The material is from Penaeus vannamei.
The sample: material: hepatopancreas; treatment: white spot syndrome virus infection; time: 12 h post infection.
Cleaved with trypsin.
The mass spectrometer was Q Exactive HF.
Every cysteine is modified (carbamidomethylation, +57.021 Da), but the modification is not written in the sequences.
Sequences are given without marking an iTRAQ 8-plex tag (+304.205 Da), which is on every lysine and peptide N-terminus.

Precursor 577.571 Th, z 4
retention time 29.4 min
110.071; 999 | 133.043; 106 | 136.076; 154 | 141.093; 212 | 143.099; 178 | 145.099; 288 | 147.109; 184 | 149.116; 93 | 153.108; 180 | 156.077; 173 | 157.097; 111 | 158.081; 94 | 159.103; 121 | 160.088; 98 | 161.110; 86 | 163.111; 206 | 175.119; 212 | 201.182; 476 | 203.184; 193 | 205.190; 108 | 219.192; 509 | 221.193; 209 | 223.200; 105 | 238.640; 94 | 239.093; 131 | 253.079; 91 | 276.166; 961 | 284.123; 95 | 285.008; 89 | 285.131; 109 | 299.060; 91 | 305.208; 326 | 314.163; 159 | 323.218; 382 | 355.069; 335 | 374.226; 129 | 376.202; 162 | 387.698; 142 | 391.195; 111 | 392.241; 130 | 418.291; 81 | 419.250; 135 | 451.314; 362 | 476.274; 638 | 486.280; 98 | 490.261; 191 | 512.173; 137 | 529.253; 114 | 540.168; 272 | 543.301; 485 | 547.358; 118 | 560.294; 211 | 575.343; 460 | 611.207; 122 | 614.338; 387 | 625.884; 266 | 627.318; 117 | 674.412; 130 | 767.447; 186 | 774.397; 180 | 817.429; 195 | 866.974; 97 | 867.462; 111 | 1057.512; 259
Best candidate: NGVVSGKPADFHVDTR
ID confidence: near certain
Not ruled out: n/a
Modifications: only the fixed ones
Intensity explained: 43%
Protein's organism: Penaeus vannamei
Observed mass: 2306.255 Da
Order not shown by the fragments: S5-K7, P8-D10
Identified fragments: {"imm(H)": 110.071, "internal-GV": 157.097, "y1": 175.119, "y2": 276.166, "internal-PAD": 284.123, "internal-FH": 285.131, "y5^2": 314.163, "y6^2": 387.698, "y3": 391.195, "b1": 419.250, "b2": 476.274, "y4": 490.261, "y9^2": 529.253, "a3": 547.358, "b3": 575.343, "b7^2": 625.884, "y5": 627.318, "b4": 674.412, "b10^2": 767.447, "y6": 774.397, "y12^2": 817.429, "y13^2": 866.974, "y9": 1057.512}